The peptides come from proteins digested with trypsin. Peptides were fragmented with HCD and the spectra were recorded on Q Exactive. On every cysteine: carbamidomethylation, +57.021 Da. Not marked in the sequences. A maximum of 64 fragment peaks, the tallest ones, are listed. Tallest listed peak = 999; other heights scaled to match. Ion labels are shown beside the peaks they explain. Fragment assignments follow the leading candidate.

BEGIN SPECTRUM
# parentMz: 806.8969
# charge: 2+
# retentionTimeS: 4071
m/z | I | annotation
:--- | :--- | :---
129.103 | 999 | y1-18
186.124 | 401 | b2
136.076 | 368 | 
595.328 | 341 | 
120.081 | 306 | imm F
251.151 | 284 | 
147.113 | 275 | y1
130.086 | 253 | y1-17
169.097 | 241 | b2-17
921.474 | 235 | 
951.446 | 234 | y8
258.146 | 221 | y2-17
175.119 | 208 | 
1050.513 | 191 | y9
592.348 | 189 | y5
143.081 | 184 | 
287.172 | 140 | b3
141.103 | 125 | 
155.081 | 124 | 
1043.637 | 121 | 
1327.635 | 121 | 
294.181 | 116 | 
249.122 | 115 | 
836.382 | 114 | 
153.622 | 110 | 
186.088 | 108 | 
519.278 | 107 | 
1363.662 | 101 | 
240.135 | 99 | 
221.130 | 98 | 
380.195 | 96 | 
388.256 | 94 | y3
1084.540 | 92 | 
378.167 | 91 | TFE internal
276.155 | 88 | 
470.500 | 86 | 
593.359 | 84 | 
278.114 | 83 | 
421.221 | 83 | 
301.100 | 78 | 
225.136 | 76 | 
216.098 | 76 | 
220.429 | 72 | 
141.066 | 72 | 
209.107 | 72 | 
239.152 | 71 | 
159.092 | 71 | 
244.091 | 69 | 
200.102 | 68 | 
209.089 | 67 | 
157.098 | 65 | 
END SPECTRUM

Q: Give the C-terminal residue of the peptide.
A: The residue is lysine (K).

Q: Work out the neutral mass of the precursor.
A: 1611.779 Da, found by subtracting 1.00728 from the m/z and multiplying the difference by 2.

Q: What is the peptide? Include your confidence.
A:
1. GKTFEVDEDGFLQK (secure)

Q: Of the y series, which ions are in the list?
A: y1, y3, y5, y8 and y9.

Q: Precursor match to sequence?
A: The mass error is +0.7 ppm, as the calculated m/z is 806.8963.

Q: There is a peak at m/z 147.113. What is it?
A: m/z 147.113 = y1; the last residue (K), charge 1+.

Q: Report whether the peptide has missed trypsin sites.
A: 1 missed, following K2.